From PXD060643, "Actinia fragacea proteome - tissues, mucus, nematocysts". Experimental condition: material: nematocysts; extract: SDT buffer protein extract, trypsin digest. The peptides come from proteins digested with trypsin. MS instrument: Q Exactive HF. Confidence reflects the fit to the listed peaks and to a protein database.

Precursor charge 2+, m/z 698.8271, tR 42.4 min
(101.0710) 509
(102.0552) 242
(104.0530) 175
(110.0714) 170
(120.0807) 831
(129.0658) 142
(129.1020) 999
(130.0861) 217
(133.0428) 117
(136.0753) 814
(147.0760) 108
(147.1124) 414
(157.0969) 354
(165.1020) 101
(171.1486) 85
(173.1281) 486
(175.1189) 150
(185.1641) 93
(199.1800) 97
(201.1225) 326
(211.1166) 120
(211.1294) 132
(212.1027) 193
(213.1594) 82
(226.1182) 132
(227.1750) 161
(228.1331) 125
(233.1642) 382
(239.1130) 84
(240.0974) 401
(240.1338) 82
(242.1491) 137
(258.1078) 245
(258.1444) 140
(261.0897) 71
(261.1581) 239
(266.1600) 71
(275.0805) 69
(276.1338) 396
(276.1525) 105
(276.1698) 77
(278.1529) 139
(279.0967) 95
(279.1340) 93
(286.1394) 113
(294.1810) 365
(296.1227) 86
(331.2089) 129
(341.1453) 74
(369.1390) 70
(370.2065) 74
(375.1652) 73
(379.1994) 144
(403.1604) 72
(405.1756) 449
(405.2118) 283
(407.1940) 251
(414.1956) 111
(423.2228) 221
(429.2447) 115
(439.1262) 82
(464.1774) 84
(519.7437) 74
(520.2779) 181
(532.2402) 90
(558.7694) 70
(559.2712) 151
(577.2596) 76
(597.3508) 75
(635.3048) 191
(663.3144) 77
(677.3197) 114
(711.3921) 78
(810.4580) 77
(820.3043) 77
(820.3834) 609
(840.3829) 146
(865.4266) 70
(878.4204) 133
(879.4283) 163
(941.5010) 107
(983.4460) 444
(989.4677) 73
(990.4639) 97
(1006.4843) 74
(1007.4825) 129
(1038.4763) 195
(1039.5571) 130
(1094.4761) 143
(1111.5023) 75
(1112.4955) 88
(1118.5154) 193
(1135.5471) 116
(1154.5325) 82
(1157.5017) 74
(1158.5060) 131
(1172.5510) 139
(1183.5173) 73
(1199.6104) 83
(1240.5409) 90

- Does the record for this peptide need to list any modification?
  No modification to report.

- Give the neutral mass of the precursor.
  1395.640 Da, where the mass equals 2 times (m/z − 1.00728).

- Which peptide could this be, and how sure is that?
  GVEQYGQDIMEK [99%]

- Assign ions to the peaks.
  y1 147.11
y2 276.15
y3 407.19
y4 520.28
y5 635.30
y7 820.38
y8 983.45
y9 1111.50
y10 1240.54
b2 157.10
b3 286.14
b4 414.20
b5 577.26
y1-NH3 130.09
y9-NH3 1094.48
a2 129.10
a3 258.14
int(YGQD) 464.18
imm. Q 101.07
imm. E 102.06
imm. M 104.05
imm. Y 136.08